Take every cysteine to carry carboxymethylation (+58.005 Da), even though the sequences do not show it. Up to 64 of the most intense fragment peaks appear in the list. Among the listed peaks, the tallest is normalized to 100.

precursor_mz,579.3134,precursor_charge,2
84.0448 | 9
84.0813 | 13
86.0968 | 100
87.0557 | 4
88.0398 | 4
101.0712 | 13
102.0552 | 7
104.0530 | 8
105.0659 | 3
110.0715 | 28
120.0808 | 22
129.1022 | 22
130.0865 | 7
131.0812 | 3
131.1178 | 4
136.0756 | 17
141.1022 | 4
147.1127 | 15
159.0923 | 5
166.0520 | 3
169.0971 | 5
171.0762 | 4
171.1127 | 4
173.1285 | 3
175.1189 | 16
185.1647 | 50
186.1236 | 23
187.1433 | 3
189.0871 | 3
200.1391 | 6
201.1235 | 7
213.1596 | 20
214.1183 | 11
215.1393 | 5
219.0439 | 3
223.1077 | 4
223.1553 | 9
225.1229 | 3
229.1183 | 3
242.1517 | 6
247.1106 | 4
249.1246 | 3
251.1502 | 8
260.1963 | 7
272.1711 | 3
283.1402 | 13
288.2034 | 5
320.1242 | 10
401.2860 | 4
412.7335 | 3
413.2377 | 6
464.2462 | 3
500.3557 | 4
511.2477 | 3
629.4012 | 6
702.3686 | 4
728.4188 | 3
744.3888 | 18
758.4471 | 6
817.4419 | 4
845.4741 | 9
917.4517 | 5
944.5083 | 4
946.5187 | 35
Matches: {"NVSIPALNDSK": "90%"}
Modifications: none
Elemental formula: C49H84N14O18
Precursor mass error: +3.0 ppm
Bonds covered: 3 of 10
Explained peaks: {"147.1127": "y1", "744.3888": "y7", "944.5083": "y9", "214.1183": "b2", "129.1022": "y1-H2O", "130.0865": "y1-NH3", "464.2462": "y9-NH3++", "283.1402": "b3-H2O", "87.0557": "a1", "186.1236": "a2", "511.2477": "internal PALND", "84.0813": "imm(K-NH3)", "86.0968": "imm(L/I)", "88.0398": "imm(D)"}
Likely interfering peptide: IVTSEEVIIR, charge 2, m/z 579.84; its peaks: y1 175.1189, b2 213.1596, y2 288.2034, y3 401.2860, y4 500.3557, y5 629.4012, y7 845.4741, y8 946.5187

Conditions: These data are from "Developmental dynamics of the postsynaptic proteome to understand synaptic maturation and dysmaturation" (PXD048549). Organisms in this study: Callithrix jacchus and Mus musculus. The sample: health: normal; time: adult; extract: postsynaptic density fraction. The peptides result from digestion with trypsin. Fragmentation was carried out by HCD, with Q Exactive HF-X as the instrument.